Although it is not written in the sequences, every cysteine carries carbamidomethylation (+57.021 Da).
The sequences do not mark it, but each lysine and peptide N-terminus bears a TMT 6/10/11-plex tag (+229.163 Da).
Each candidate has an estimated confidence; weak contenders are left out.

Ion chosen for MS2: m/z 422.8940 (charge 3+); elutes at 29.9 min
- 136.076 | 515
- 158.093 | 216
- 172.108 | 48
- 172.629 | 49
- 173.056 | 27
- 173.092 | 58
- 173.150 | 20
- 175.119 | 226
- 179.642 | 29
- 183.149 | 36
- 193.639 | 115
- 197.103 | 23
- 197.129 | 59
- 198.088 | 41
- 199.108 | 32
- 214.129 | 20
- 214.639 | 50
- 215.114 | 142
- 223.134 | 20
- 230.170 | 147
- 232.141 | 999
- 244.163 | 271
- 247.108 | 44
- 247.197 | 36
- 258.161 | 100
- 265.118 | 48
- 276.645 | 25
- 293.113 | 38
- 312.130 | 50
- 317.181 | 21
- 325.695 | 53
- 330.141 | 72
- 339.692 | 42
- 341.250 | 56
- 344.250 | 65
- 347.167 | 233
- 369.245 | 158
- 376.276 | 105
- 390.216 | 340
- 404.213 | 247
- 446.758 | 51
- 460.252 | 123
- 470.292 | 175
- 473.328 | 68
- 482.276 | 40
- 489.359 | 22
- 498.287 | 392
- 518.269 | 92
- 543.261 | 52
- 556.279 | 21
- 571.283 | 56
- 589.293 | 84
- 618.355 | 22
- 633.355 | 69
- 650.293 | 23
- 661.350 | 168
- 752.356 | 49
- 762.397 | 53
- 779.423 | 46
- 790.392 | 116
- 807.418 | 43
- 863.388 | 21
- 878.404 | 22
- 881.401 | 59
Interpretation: REYEIDGR, secure
Calculated monoisotopic mass: 1265.6567 Da
Precursor error: +2.7 ppm
Bonds covered: 7 of 7
From protein: Disks large homolog 4 (Dlg4, Q62108)
Location: 571-578
Organism: Mus musculus
Neutral mass: 1265.660 Da
Stretches of unproven order: none
Annotated peaks:
y1	175.119
y2	232.141
y3	347.167
y4	460.252
y5	589.293
y5+++	197.103
y6	752.356
y7	881.401
b1++	193.639
b2++	258.161
b3++	339.692
b4	807.418
b4++	404.213
b6++	518.269
y1-NH3	158.093
y2-H2O	214.129
y2-NH3	215.114
y3-NH3	330.141
y5-H2O	571.283
y7-H2O	863.388
b2-NH3	498.287
b3-NH3	661.350
b4-NH3	790.392
a4	779.423
internal DG	173.056
internal EY-CO	265.118
internal EY	293.113
imm. Y	136.076
cleaved tag	230.170

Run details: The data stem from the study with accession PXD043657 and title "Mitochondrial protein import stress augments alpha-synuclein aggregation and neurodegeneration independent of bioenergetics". Sample source (organism): Mus musculus. The sample was digested using trypsin. The spectra were recorded on Orbitrap Fusion Lumos.